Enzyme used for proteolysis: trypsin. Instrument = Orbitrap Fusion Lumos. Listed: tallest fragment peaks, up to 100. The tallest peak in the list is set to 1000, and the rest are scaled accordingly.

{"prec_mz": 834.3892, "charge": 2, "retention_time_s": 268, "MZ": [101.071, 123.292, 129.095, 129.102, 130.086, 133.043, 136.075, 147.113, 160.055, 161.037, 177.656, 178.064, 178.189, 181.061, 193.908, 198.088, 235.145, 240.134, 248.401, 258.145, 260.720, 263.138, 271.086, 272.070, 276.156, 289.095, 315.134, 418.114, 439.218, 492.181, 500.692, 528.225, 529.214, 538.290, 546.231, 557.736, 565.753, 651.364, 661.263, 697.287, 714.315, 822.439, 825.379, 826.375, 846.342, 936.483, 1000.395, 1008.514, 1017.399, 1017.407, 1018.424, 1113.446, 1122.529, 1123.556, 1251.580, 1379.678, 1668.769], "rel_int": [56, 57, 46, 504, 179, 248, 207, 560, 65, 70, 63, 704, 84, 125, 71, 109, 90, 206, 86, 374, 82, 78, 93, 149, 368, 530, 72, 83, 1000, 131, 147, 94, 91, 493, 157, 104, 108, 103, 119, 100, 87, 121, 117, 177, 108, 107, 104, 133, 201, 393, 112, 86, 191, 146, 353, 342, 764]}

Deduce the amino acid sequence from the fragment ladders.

Precursor neutral mass is 1666.764 Da (m/z 834.3892, charge state 2+).

y ions: C-terminus first, starting mass water plus a proton (19.018):
y1 147.113: +128.095 = K
y2 276.156: +129.043 = E
y3 439.218: +163.062 = Y
y4 538.290: +99.072 = V
y5 651.364: +113.074 = L/I
y7 822.439: +171.075 = a mass that would fit G + N
y8 936.483: +114.044 = N
y10 1122.529: +186.046 = a mass that would fit A + D, or E + G
y11 1251.580: +129.051 = E
y12 1379.678: +128.098 = K
The whole peptide (MH+) lies 288.09 above the last y ion, matching a mass that would fit C(+57.02) + Q

b series, read from the N-terminus, starting from a proton (1.007):
b2 289.095: +288.088 = a mass that would fit C(+57.02) + Q
b4 546.231: +257.136 = a mass that would fit A + W, or E + K, or R + T
b5 661.263: +115.032 = D
b7 846.342: +185.079 = a mass that would fit A + N, or G + Q
b9 1017.407: +171.065 = a mass that would fit G + N

b 661.263 plus y 936.483 differs from the neutral mass plus two protons by 71.03 = A

Combined: <gap 288.088>KEDAN<gap 171.065>LVYEK. These steps give only the mass of each gap. I and L are not distinguished.

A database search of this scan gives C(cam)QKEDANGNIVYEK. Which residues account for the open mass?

288.088 Da is C(cam)Q, whose residues add up to 288.089.
171.065 Da is GN, whose residues add up to 171.064.
The whole peptide comes to 1666.762 Da, against 1666.764 measured.

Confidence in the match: confident, 99%
Fragment assignments: [(101.07, "immonium Q"), (129.10, "y1-H2O"), (130.09, "y1-NH3"), (133.04, "a1"), (136.08, "immonium Y"), (147.11, "y1"), (235.15, "int. VY-CO"), (258.15, "y2-H2O"), (263.14, "int. VY"), (271.09, "b2-H2O"), (272.07, "b2-NH3"), (276.16, "y2"), (289.10, "b2"), (439.22, "y3"), (500.69, "b9-NH3 2+"), (528.23, "b4-H2O"), (529.21, "b4-NH3"), (538.29, "y4"), (546.23, "b4"), (565.75, "b10 2+"), (651.36, "y5"), (661.26, "b5"), (822.44, "y7"), (825.38, "prec-H2O 2+"), (846.34, "b7"), (936.48, "y8"), (1000.40, "b9-NH3"), (1017.41, "b9"), (1113.45, "b10-NH3"), (1122.53, "y10"), (1251.58, "y11"), (1379.68, "y12")]